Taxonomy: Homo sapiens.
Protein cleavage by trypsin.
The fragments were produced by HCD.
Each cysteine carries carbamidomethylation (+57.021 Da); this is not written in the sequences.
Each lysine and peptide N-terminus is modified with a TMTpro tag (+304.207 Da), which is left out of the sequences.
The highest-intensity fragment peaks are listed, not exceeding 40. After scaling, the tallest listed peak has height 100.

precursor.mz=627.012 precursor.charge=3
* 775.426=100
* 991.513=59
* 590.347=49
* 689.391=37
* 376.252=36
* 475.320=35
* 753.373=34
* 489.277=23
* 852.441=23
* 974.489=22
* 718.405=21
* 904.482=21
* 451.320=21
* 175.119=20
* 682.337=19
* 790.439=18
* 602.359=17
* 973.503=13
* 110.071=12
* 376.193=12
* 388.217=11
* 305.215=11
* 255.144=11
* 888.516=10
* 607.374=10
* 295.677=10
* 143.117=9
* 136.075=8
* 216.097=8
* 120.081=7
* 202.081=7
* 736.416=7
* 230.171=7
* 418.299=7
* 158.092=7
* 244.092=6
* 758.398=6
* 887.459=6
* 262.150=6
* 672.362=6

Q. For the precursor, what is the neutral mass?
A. The neutral mass is 1878.014 Da, from (m/z − 1.00728) × 3.

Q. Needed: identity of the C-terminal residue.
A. That is arginine (R).

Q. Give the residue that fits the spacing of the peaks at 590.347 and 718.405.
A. The distance between the peaks is 128.058, which fits the residue mass of glutamine (Q), 128.059.

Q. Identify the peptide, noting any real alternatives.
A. AVDQGISNTSLLNSR, probability 0.99

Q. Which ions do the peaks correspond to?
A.
158.092,y1-NH3
175.119,y1
202.081,internal SN
216.097,internal NT
244.092,internal DQ
262.150,y2
305.215,cleaved tag
376.193,y3
376.252,b1
475.320,b2
489.277,y4
590.347,b3
602.359,y5
672.362,y6-NH3
689.391,y6
718.405,b4
758.398,b5-NH3
775.426,b5
790.439,y7
887.459,y8-NH3
888.516,b6
904.482,y8
973.503,y9-H2O
974.489,y9-NH3
991.513,y9

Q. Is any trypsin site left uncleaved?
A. The peptide contains none.

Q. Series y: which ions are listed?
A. y1, y2, y3, y4, y5, y6, y7, y8 and y9.

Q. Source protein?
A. Mitochondrial fission regulator 2 (MTFR2, Q6P444), residues 370 to 384.

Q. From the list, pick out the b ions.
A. b1, b2, b3, b4, b5 and b6.